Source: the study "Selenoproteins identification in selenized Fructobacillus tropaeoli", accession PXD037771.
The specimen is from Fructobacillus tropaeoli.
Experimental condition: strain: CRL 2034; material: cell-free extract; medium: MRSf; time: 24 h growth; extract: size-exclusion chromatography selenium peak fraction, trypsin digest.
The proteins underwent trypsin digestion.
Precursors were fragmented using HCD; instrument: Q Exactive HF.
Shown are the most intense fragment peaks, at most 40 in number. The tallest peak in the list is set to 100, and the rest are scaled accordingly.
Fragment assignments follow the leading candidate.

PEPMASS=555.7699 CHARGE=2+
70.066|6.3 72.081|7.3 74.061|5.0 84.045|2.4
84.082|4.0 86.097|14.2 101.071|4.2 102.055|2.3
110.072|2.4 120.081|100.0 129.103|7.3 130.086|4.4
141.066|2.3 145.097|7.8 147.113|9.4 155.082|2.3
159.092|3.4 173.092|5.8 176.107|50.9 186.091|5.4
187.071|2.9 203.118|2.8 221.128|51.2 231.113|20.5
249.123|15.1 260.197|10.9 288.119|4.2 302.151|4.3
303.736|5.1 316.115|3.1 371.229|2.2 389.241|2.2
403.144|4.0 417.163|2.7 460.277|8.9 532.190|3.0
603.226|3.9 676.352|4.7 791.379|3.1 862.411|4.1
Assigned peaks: 147.113 y1, 260.197 y2, 389.241 y3, 460.277 y4, 676.352 y6, 791.379 y7, 862.411 y8, 249.123 b2, 129.103 y1-H2O, 130.086 y1-NH3, 371.229 y3-H2O, 231.113 b2-H2O, 302.151 b3-H2O, 221.128 a2, 145.097 internal TA-CO, 155.082 internal TA-H2O, 173.092 internal TA, 187.071 internal AD, 288.119 internal TAD, 316.115 internal DAE, 403.144 internal ADTD, 417.163 internal TDAE, 74.061 Imm-T, 84.045 Imm-E-H2O, 84.082 Imm-K-NH3, 86.097 Imm-L/I, 102.055 Imm-E, 120.081 Imm-F
Matches:
#1 FTADTDAEIK - 99%
Error: +1.1 ppm | Intensity explained: 76% | Bond coverage: 7 of 9 | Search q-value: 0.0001 | From protein: Formate--tetrahydrofolate ligase (fhs, A0A3F3H3C6) | Position in protein: 382-391 | Protein's organism: Fructobacillus tropaeoli